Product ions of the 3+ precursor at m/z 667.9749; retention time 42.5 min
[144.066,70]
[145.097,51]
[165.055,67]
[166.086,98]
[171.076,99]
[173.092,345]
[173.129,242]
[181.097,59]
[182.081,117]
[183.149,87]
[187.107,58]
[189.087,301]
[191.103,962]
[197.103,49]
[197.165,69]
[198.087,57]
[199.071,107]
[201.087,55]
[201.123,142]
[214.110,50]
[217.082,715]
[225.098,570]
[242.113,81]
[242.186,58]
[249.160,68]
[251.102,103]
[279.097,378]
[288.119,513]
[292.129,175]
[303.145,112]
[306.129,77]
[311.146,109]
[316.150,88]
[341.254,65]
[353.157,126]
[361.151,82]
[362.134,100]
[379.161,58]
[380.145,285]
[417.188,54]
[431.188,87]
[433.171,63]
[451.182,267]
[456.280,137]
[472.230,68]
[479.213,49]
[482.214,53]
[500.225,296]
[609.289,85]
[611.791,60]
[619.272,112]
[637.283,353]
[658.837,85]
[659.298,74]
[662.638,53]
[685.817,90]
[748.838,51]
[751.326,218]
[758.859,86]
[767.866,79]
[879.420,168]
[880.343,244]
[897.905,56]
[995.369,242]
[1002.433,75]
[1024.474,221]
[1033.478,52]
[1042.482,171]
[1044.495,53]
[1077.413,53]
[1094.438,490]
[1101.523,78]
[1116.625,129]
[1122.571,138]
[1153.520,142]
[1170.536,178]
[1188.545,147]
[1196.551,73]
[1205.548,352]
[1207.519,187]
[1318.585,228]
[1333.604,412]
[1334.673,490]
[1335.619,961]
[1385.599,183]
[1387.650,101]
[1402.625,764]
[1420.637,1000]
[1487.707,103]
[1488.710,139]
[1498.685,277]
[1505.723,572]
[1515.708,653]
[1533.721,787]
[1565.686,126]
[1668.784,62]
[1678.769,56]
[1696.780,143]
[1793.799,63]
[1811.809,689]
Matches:
1) HSGAFHNKYYQSIYDTA, 99%
Mods: none; Calculated monoisotopic mass: 2000.9017 Da; Mass error: +0.6 ppm; Bonds covered: 13 of 16; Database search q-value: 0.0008; Taxon: Homo sapiens; Observed mass: 2000.903 Da
Identified fragments: y2 = 191.103 | y3 = 306.129 | b2 = 225.098 | b4 = 353.157 | b5 = 500.225 | b6 = 637.283 | b7 = 751.326 | b8 = 879.420 | b9 = 1042.482 | b10 = 1205.548 | b11 = 1333.604 | b12 = 1420.637 | b13 = 1533.721 | b14 = 1696.780 | b15 = 1811.809 | y2-H2O = 173.092 | y3-H2O = 288.119 | y4-H2O = 451.182 | b5-H2O = 482.214 | b6-H2O = 619.272 | b9-H2O = 1024.474 | b12-H2O = 1402.625 | b13-H2O = 1515.708 | b14-H2O = 1678.769 | b15-H2O = 1793.799 | a2 = 197.103 | a5 = 472.230 | a6 = 609.289 | a13 = 1505.723 | a14 = 1668.784 | int. SI-CO = 173.129 | int. DT-CO = 189.087 | int. DT-H2O = 199.071 | int. SI = 201.123 | int. DT = 217.082 | int. YD-CO = 251.102 | int. YD = 279.097 | int. YQ = 292.129 | int. YQS-H2O = 361.151 | int. YDT-H2O = 362.134 | int. YQS = 379.161 | int. YDT = 380.145 | int. SIYD = 479.213

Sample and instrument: The study covers Homo sapiens and Human immunodeficiency virus 1. Recorded for this sample: strain: CD4.221-C*12:02; material: B lymphoblastoid cells; treatment: HIV-1 NL4-3 PolV472A infection; genotype: virus Pol V472A mutant; time: 3 days post infection; extract: HLA class I peptides (W6/32 immunoprecipitation); fraction: odd fraction pool. Proteolytic digestion was not part of the sample preparation. Instrument of acquisition: Q Exactive HF.